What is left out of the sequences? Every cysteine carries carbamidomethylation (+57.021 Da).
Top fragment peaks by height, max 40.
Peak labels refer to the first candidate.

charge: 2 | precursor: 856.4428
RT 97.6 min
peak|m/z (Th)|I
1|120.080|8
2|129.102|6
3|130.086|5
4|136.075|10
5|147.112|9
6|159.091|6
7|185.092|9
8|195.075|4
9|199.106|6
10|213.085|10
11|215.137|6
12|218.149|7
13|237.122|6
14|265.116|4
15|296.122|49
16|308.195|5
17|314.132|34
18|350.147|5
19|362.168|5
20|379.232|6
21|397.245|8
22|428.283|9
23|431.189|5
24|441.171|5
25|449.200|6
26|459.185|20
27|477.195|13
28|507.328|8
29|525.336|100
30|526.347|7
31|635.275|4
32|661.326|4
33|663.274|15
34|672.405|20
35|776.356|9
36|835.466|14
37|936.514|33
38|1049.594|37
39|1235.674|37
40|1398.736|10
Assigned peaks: y1 (147.112) | y2 (218.149) | y4 (428.283) | y5 (525.336) | y6 (672.405) | y7 (835.466) | y8 (936.514) | y9 (1049.594) | y10 (1235.674) | y11 (1398.736) | b2 (213.085) | b3 (314.132) | b4 (477.195) | b5 (663.274) | b6 (776.356) | y1-H2O (129.102) | y1-NH3 (130.086) | b2-H2O (195.075) | b3-H2O (296.122) | b4-H2O (459.185) | a2 (185.092) | a4 (449.200) | a5 (635.275) | int(PT) (199.106) | int(LT) (215.137) | int(TY-CO) (237.122) | int(TY) (265.116) | int(PPL) (308.195) | int(YW) (350.147) | int(PTY) (362.168) | int(PPLA) (379.232) | int(PTYWL) (661.326) | immonium F (120.080) | immonium Y (136.075) | immonium W (159.091)
Interpretation: DPTYWLTYFPPLAK, very strong
PTMs: none | Formula: C86H118N16O21 | Precursor error: +3.1 ppm | Intensity explained: 94% | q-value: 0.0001 | Measured neutral mass: 1710.871 Da

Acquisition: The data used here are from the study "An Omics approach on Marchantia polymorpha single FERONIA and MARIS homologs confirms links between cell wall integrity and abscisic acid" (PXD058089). Taxonomy: Marchantia polymorpha. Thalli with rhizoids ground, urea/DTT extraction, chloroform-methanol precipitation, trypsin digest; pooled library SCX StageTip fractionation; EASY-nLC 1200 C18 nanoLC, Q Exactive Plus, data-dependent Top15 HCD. enzyme=trypsin. Mass spectrometer: Q Exactive Plus. Fragmentation method: HCD.